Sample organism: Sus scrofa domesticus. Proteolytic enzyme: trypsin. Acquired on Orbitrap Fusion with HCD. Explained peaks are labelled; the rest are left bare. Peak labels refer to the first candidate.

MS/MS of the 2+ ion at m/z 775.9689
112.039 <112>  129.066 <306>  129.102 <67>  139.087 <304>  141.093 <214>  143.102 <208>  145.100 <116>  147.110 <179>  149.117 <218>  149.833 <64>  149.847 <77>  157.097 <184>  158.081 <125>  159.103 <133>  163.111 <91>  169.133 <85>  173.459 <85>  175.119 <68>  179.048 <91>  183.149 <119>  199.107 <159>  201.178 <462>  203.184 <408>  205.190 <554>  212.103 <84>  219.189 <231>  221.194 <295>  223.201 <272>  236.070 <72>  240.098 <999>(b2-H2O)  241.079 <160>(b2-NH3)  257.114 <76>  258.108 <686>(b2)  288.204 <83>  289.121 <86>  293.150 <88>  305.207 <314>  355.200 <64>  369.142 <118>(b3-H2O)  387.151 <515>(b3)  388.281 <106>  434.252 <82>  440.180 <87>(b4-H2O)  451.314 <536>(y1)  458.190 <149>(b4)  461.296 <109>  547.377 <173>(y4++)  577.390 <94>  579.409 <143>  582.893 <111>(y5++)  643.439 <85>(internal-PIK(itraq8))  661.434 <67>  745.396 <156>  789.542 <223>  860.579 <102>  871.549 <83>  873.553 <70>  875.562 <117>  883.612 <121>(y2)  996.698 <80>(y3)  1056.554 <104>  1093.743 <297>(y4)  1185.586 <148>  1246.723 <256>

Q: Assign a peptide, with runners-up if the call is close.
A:
1) (ac)-SQEAPIK(itraq8)K(itraq8) (secure, 99%)